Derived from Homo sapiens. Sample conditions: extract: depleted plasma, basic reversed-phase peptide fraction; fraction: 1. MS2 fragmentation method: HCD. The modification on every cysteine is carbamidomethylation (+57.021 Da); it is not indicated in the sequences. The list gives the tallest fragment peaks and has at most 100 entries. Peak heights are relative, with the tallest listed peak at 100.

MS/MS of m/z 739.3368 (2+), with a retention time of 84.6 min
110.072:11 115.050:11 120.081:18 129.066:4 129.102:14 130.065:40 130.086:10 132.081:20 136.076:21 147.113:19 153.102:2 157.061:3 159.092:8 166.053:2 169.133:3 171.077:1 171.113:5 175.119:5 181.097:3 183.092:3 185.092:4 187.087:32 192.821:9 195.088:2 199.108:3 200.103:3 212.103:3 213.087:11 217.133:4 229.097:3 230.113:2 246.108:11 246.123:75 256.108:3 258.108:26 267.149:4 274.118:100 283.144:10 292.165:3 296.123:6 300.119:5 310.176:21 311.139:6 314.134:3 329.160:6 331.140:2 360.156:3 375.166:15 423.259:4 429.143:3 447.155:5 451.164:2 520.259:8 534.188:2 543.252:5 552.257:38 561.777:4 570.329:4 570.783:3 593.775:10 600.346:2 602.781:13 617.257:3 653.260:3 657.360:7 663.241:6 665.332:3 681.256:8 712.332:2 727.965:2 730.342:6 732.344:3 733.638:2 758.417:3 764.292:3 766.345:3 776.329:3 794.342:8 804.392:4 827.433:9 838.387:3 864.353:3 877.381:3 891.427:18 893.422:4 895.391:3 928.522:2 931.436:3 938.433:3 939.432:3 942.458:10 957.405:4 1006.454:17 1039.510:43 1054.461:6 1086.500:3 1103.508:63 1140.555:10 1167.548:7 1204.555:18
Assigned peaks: y1 +K 147.113, y2 +Y 310.176, y3 +I 423.259, y4 +F 570.329, y5 +S 657.360, y6 +M[+15.9949] 804.392, y7 +S 891.427, y8 +D 1006.454, y9 +P 1103.508, y9^2 552.257, y10 +T 1204.555, y10^2 602.781, b2 +SW 274.118, b3 +T 375.166, y1-H2O 129.102, y1-NH3 130.086, y2-H2O 292.165, y7-CH4SO 827.433, y8-CH4SO 942.458, y9-CH4SO 1039.510, y9-CH4SO^2 520.259, y9-H2O^2 543.252, y10-CH4SO 1140.555, y10-CH4SO^2 570.783, y10-H2O^2 593.775, b2-H2O 256.108, a2 246.123, int. TP-CO 171.113, int. TP-H2O 181.097, int. PD-CO 185.092, int. TP 199.108, int. PD 213.087, int. TPD-H2O 296.123, int. PDS 300.119, int. TPD 314.134, int. PDSM[+15.9949] 447.155, int. PDSM[+15.9949]S 534.188, int. PDSM[+15.9949]SF 681.256, immonium F 120.081, immonium Y 136.076, immonium W 159.092
Best match: SWTPDSM[+15.9949]SFIYK (prob. 0.99)
Chemical formula: C68H96N14O21S | Calculated mass: 1476.6595 Da | Matched intensity: 66% | Bonds covered: 10 of 11 | Protein match: Phosphatidylinositol-glycan-specific phospholipase D (GPLD1, P80108) | Protein positions: 333-344 | Observed mass: 1476.659 Da | Residues whose order the peaks leave open: S1-W2